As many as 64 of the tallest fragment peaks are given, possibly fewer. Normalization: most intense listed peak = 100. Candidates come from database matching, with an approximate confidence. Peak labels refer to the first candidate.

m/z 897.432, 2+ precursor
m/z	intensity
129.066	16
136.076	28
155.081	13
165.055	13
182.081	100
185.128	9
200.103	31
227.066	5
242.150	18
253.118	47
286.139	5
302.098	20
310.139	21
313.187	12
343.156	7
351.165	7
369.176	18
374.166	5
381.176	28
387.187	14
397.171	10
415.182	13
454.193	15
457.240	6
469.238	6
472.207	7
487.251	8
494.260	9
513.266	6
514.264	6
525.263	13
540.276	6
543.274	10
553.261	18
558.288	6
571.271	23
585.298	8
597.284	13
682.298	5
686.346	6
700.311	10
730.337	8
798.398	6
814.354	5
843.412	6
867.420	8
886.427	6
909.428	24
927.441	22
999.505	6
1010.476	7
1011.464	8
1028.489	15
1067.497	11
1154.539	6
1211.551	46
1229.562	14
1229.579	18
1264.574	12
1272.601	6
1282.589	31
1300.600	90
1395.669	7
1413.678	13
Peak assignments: 129.066 int. GA, 136.076 Imm-Y, 182.081 y1, 185.128 int. AI, 200.103 int. AGA, 227.066 b2-18, 242.150 int. GAI, 253.118 y2, 286.139 int. DGI, 302.098 b3, 310.139 y3, 313.187 int. GAIA, 381.176 y4, 387.187 a4, 397.171 b4-18, 415.182 b4, 454.193 b5-18, 472.207 b5, 494.260 y5, 543.274 a6, 553.261 b6-18, 571.271 b6, 682.298 b7-18, 700.311 b7, 814.354 b8, 867.420 y10, 909.428 b9-18, 927.441 b9, 1010.476 b10-18, 1011.464 b10-17, 1028.489 b10, 1067.497 b11-18, 1154.539 b12-18, 1211.551 b13-18, 1229.562 b13, 1272.601 a14, 1282.589 b14-18, 1300.600 b14, 1395.669 b15-18, 1413.678 b15
Assignment: EDGIGVENLTGSGAIAGAY (confidence 50%); or EDGLGVENLTGSGAIAGAY (confidence 50%)
Measured neutral mass: 1792.849 Da

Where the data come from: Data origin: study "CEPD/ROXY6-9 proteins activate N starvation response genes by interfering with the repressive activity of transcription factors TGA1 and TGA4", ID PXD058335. The sample was prepared from Arabidopsis thaliana. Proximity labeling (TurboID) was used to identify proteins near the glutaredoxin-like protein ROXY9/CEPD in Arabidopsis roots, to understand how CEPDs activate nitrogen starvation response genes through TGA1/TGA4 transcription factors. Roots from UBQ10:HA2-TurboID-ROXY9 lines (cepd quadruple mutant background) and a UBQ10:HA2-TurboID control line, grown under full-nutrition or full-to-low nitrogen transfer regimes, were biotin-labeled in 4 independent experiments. Experimental condition: strain: Col-0; material: root; treatment: biotin 150 µM, 1 h; extract: streptavidin pull-down of biotinylated proteins. The proteins had been digested by trypsin. Spectra were acquired on Q Exactive HF. These are deconvoluted peaks, so an ion of higher charge, the precursor included, can appear at its 1+ m/z.